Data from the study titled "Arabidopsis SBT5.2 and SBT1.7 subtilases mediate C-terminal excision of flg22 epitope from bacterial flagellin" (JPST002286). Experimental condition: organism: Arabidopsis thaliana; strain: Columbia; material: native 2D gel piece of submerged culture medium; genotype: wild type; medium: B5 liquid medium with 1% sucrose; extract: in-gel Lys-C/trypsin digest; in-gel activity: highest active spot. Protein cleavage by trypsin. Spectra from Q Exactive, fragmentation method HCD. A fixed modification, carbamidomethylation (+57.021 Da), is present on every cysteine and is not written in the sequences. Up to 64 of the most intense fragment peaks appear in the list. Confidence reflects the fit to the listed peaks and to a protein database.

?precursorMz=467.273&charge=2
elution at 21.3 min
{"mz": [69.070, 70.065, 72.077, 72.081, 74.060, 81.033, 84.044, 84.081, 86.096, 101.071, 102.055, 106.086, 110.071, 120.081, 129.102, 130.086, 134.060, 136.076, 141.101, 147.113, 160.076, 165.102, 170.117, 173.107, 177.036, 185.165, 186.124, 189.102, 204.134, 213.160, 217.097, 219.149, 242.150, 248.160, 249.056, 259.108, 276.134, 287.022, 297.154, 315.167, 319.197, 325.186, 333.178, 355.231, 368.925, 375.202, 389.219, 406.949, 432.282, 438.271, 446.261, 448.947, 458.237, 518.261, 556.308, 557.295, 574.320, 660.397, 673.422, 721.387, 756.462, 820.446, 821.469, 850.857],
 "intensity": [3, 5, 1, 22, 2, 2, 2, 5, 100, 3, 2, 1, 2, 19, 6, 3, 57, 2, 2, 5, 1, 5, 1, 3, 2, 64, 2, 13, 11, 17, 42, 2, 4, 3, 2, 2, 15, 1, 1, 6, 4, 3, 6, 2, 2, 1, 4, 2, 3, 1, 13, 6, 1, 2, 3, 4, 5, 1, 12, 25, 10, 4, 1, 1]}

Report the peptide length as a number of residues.
8 residues.

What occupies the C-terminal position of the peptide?
That is lysine (K).

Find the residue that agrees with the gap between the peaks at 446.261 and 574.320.
Observed 128.059, residue mass 128.059, matched to glutamine (Q).

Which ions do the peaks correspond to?
y1 +K	147.11
y2 +G	204.13
y3 +E	333.18
y4 +L	446.26
y5 +Q	574.32
y6 +F	721.39
b2 +IV	213.16
y1-H2O	129.10
y1-NH3	130.09
y2-H2O	186.12
y3-H2O	315.17
y5-H2O	556.31
y5-NH3	557.30
a2	185.17
int. QL	242.15
int. FQ	276.13
int. VFQ	375.20
int. FQL	389.22
int. FQLE	518.26
immonium V	72.08
immonium E-H2O	84.04
immonium K-NH3	84.08
immonium L/I	86.10
immonium Q	101.07
immonium E	102.06
immonium F	120.08

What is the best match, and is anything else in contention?
IVFQLEGK
Certainty: near certain

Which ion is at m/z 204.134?
For m/z 204.134, the assignment is y2: the last 2 residues (GK), charge 1+.